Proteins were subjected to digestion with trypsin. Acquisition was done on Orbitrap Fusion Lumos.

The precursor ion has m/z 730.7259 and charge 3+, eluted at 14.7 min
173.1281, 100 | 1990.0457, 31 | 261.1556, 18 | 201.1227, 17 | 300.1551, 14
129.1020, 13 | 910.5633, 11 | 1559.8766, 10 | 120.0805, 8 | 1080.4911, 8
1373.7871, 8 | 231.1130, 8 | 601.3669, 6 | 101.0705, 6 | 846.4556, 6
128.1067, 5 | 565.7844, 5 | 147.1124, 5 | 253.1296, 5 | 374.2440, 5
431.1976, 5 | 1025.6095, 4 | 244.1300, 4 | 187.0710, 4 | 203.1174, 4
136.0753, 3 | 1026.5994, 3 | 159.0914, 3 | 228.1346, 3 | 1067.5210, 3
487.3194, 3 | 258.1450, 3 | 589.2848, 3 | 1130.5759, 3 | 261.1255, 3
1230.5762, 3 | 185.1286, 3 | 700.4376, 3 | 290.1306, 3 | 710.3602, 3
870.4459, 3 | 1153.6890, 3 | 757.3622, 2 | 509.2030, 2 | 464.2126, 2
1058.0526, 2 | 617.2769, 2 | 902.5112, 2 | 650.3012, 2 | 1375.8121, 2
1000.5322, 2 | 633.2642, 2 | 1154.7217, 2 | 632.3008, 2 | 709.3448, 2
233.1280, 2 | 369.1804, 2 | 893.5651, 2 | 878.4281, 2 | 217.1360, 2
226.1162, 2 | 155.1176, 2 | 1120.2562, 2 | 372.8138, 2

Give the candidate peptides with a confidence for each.
TVGEIMWGYKDPLVNLINK - very strong

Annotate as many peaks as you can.
129.1020 y1-H2O+; 136.0753 imm Y; 147.1124 y1+; 159.0914 imm W; 173.1281 a2+; 187.0710 int. GE; 201.1227 b2+; 228.1346 int. NL; 244.1300 y2-NH3+; 258.1450 b3+; 261.1556 y2+; 300.1551 int. GEI; 369.1804 b4-H2O+; 374.2440 y3+; 431.1976 int. GEIM; 464.2126 int. GYKD; 487.3194 y4+; 601.3669 y5+; 632.3008 b11-NH3++; 700.4376 y6+; 902.5112 y15++; 910.5633 y8+; 1025.6095 y9+; 1153.6890 y10+; 1373.7871 y12+; 1559.8766 y13+; 1990.0457 y17+